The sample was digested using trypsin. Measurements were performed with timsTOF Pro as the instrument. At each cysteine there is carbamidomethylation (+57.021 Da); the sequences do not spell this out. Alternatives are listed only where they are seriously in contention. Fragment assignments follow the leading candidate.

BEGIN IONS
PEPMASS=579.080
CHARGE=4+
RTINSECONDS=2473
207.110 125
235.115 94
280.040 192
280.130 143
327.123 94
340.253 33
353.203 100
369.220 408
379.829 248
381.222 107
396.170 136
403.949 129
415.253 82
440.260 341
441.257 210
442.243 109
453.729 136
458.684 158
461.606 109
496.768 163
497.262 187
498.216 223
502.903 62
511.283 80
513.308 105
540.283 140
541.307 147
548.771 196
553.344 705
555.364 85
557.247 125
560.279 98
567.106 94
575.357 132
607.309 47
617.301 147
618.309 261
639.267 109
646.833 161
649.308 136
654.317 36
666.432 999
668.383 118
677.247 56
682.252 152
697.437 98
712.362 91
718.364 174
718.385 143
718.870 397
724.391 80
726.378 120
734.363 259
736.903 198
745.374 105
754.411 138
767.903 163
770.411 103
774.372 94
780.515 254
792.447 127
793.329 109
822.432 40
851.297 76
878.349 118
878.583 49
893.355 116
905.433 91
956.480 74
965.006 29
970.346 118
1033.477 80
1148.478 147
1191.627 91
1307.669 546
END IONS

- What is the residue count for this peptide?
  Number of residues: 21.

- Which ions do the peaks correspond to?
  369.220  y3
440.260  y4
553.344  y5
666.432  y6
878.583  y8
442.243  b4
541.307  b5
496.768  b9²⁺
540.283  b10²⁺
1307.669  b12
718.364  b13²⁺
767.903  b14²⁺
724.391  b7-NH3

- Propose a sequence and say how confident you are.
  RVDAVISHNSIDQVILIAPPR (prob. 0.99)